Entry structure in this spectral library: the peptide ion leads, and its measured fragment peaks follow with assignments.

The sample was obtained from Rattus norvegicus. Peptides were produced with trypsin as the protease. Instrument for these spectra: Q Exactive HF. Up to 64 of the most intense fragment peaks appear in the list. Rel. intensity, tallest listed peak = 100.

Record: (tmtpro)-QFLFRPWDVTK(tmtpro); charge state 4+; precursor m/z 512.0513
110.071 [1]
120.081 [18] immonium F
175.119 [5]
204.087 [2]
230.170 [3]
233.165 [1]
233.180 [1]
287.150 [2]
305.215 [5] intact tag
322.241 [2]
388.288 [1]
399.167 [3] internal PWD
405.278 [1] a1
418.299 [2]
420.242 [7]
433.273 [15] b1
451.320 [31] y1
517.367 [2]
533.325 [7]
534.358 [2] y2-H2O
552.369 [31] y2
580.342 [12] b2
588.404 [2]
646.410 [2]
651.436 [2] y3
693.426 [3] b3
702.336 [9]
735.473 [2]
736.477 [2]
760.452 [2]
815.420 [3]
840.491 [1] b4
862.535 [6]
863.535 [9]
865.544 [3]
866.546 [11]
868.552 [11]
962.488 [2]
979.570 [2] b5-NH3
996.596 [4] b5
1023.672 [49]
1041.544 [3]
1154.627 [3]
1162.637 [2]
1167.651 [2]
1192.633 [2]
1195.641 [2]
1234.620 [12]
1239.639 [23]
1244.596 [1]
1251.734 [3] a7
1264.622 [2]
1265.697 [4]
1279.729 [3] b7
1285.668 [2]
1296.753 [2]
1322.770 [8]
1334.758 [1] y8-H2O
1352.765 [7] y8
1377.729 [2] b8-NH3
1394.755 [100] b8
1399.710 [4]
1465.843 [3] y9
1493.822 [4] b9
Match probability: 99%